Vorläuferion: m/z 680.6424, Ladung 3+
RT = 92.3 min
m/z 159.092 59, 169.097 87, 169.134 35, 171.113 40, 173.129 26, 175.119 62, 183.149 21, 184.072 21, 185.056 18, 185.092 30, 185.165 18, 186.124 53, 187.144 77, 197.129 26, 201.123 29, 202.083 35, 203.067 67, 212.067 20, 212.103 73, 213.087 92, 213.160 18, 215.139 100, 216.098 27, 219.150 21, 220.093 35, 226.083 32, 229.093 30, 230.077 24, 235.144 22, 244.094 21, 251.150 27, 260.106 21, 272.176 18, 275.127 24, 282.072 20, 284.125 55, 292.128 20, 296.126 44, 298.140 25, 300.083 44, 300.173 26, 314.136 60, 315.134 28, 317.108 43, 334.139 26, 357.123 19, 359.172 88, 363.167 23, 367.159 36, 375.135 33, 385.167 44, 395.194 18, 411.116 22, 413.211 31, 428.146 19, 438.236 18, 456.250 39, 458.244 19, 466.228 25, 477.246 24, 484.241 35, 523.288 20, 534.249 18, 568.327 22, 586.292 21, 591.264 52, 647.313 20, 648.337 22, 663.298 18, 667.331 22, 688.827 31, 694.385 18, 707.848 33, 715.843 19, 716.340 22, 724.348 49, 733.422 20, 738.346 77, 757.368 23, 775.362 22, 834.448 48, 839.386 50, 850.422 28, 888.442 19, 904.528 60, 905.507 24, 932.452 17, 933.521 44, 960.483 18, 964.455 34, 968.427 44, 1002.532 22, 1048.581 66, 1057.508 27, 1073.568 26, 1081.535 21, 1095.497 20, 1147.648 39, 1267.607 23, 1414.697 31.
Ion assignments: y2 at 220.093, y3 at 334.139, b2 at 169.097, b3 at 284.125, b4 at 385.167, b5 at 484.241, b6 at 647.313, b7 at 775.362, b8 at 960.483, b9 at 1073.568, b11(2+) at 667.331, b12(2+) at 724.348, y2-18 at 202.083, y2-17 at 203.067, y3-17 at 317.108, b4-18 at 367.159, b5-18 at 466.228, b12-17(2+) at 715.843, a5 at 456.250, b12-17(2+)+i at 716.340
Candidate: APDTVYQK(cam)LMENMQNNS (confidence 90%)
Chemical formula: C84H134N24O31S2
Theoretical neutral mass: 2038.9088 Da
Precursor error: -1.7 ppm
Bond coverage: 12 of 16
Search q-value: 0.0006
Protein match: Egg-specific protein (693022, Q17219)
Residues: 543-559
Organism: Bombyx mori
Observed mass: 2038.905 Da
Stretches of unproven order: A1-P2, M10-E11, M13-Q14, N16-S17

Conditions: Sample: Bombyx mori. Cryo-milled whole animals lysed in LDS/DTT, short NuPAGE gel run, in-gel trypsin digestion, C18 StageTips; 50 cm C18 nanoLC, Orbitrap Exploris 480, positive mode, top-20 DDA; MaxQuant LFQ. Sample details: material: whole animal; time: egg, freshly laid (white); stage: egg. Digestion protease: trypsin. Mass spectrometer Orbitrap Exploris 480, fragmentation HCD.